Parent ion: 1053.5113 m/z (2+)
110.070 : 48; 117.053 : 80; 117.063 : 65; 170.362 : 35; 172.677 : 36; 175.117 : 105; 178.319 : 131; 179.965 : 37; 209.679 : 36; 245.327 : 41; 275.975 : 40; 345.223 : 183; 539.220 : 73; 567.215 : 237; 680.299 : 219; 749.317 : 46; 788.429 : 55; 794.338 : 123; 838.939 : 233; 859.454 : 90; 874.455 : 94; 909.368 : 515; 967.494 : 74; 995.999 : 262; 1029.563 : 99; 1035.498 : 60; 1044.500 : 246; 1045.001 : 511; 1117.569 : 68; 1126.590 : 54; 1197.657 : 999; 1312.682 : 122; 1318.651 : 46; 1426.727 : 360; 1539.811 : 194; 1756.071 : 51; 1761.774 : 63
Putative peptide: DGGEAHINDPAGLASLQDAVR (confident, 99%)
Modified residues: none | Cleavages seen: 13 of 20 | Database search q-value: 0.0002 | Residues whose order the peaks leave open: G3-E4, P10-A11, G12-L13, S15-D18, A19-V20
Peaks accounted for: 175.117 [y1], 345.223 [y3], 788.429 [y7], 859.454 [y8], 1029.563 [y10], 1197.657 [y12], 1312.682 [y13], 1426.727 [y14], 1539.811 [y15], 838.939 [y16^2], 874.455 [y17^2], 967.494 [y19^2], 995.999 [y20^2], 567.215 [b6], 680.299 [b7], 794.338 [b8], 909.368 [b9], 539.220 [a6], 1044.500 [precursor-H2O^2], 1045.001 [precursor-NH3^2], 110.070 [imm(H)]

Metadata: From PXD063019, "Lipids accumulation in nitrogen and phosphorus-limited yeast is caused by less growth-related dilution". Species listed for the study: Yarrowia lipolytica and Rhodotorula toruloides. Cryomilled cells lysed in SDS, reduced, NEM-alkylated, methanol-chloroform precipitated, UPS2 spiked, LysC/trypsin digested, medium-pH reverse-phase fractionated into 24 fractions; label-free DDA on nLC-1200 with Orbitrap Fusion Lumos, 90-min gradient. Conditions of this sample: strain: IFO0880; material: cells; method: label-free data-dependent acquisition, Orbitrap Fusion Lumos. Peptides were produced with trypsin as the protease. Tandem mass spectra were obtained by HCD.